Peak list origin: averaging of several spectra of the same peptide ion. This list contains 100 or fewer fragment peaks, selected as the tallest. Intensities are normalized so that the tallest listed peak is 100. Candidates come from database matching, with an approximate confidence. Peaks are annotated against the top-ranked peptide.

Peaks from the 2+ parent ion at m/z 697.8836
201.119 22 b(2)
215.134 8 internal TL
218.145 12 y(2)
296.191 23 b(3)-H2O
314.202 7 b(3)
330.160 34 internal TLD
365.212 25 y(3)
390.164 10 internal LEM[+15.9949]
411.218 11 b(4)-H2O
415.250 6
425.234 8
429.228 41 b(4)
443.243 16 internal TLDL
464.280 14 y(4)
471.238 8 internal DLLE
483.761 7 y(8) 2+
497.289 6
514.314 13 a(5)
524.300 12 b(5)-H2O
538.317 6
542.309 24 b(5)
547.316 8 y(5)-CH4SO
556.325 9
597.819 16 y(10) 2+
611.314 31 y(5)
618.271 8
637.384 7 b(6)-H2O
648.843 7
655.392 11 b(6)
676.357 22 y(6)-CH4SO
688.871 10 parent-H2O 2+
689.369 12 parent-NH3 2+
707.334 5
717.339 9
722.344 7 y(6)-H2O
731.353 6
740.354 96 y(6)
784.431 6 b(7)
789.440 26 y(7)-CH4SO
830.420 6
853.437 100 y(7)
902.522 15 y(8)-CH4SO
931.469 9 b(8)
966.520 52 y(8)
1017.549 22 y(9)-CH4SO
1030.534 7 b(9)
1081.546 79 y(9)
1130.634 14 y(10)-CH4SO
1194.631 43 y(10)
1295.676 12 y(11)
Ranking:
- VTLDLLEM[+15.9949]VFAK	confident
Modifications: oxidation on M8 | Chemical formula: C64H107N13O19S | Monoisotopic mass: 1393.7527 Da | Explained intensity: 92% | Cleavages seen: 10 of 11 | From protein: Phosphoenolpyruvate carboxylase 1 (PEP1, P04711) | Organism: Zea mays | Residues the ladder does not order: A11-K12

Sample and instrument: organism=Zea mays. Fragmentation method: CID.